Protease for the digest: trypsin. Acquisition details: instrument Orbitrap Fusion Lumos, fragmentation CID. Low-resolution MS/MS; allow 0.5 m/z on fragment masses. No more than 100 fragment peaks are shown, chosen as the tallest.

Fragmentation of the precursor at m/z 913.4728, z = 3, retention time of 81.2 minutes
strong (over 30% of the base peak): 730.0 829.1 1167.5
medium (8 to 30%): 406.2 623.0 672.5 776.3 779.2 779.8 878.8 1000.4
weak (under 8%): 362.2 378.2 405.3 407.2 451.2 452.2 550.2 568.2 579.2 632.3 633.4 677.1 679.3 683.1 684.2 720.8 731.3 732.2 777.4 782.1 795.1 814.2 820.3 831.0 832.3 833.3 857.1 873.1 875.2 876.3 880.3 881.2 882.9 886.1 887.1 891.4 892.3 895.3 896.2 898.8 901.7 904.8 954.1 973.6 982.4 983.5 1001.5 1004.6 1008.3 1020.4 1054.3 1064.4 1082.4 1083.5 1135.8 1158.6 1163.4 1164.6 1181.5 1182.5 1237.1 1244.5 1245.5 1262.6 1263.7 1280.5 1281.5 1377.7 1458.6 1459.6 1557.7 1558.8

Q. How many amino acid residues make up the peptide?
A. Peptide length = 19 residues.

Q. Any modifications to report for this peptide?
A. Yes, report a TMTpro tag on the N-terminus, trioxidation on C6 and a TMTpro tag on K19.

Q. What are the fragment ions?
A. 451.2 [y1 +K(+304.21)], 550.2 [y2 +V], 776.3 [y4 +PE], 891.4 [y5 +D], 1020.4 [y6 +E], 579.2 [y7^2+ +H], 623.0 [y8^2+ +S], 672.5 [y9^2+ +V], 730.0 [y10^2+ +D], 1557.7 [y11 +V], 779.8 [y11^2+], 829.1 [y12^2+ +V], 878.8 [y13^2+ +V], 954.1 [y14^2+ +C(+47.98)], 1004.6 [y15^2+ +T], 1167.5 [y18^2+ +PEV], 406.2 [b1 +(+304.21)-T], 632.3 [b3 +PE], 731.3 [b4 +V], 832.3 [b5 +T], 1082.4 [b7 +C(+47.98)V], 1181.5 [b8 +V], 1280.5 [b9 +V], 1064.4 [b7-18], 1163.4 [b8-18], 1262.6 [b9-18], 407.2 [b1 isotope], 452.2 [y1 isotope], 633.4 [b3 isotope], 732.2 [b4 isotope], 777.4 [y4 isotope], 833.3 [b5 isotope], 892.3 [y5 isotope], 1083.5 [b7 isotope], 1164.6 [b8-18 isotope], 1182.5 [b8 isotope], 1263.7 [b9-18 isotope], 1281.5 [b9 isotope], 1558.8 [y11 isotope]

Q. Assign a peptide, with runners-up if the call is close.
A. (+304.21)-TPEVTC(+47.98)VVVDVSHEDPEVK(+304.21) [fairly confident]

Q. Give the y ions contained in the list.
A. y1, y2, y4, y5, y6, y7, y8, y9, y10, y11, y12, y13, y14, y15 and y18.

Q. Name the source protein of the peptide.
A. Immunoglobulin gamma-1 heavy chain (P0DOX5), residues 258 to 276; number of other genes with the same peptide: 1.